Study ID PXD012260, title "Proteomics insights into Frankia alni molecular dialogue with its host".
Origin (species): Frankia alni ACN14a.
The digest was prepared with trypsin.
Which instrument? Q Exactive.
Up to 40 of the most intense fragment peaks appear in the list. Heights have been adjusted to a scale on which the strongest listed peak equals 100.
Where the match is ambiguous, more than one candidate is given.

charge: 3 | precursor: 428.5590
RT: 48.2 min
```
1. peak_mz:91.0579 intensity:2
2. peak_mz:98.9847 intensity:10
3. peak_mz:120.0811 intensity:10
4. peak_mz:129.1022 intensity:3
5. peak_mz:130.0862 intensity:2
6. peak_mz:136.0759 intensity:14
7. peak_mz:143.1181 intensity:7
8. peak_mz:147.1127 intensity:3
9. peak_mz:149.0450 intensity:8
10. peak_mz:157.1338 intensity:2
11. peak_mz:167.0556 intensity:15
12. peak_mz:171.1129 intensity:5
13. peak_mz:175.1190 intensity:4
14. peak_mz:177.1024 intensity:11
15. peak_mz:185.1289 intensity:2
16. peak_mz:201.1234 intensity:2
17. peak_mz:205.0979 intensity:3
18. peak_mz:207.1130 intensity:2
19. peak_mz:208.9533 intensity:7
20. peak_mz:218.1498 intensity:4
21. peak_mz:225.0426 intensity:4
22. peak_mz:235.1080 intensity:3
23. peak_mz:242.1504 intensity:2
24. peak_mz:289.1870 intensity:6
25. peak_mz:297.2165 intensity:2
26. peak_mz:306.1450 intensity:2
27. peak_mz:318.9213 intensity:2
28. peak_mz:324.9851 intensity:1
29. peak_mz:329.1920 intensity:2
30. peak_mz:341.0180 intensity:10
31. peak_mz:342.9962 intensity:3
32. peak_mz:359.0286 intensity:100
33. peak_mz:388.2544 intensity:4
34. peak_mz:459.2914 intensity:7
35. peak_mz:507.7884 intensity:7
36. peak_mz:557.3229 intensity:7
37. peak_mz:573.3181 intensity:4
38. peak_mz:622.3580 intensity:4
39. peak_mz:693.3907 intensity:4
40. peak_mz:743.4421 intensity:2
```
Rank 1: GFESAVAYAVAAK
Chance of being right: 99%
Chemical formula: C59H90N14O18; Error: -0.5 ppm; Explained intensity: 27%; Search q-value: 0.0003; From protein: ABC transporter substrate-binding protein (FRAAL2382, Q0RN61); Location: 67-79; Precursor neutral mass: 1282.655 Da
Interpreted peaks: 147.1127 y1, 218.1498 y2, 289.1870 y3, 388.2544 y4, 459.2914 y5, 622.3580 y6, 693.3907 y7, 205.0979 b2, 129.1022 y1-H2O, 130.0862 y1-NH3, 201.1234 y2-NH3, 177.1024 a2, 306.1450 a3, 242.1504 internal AVA, 120.0811 immonium F, 136.0759 immonium Y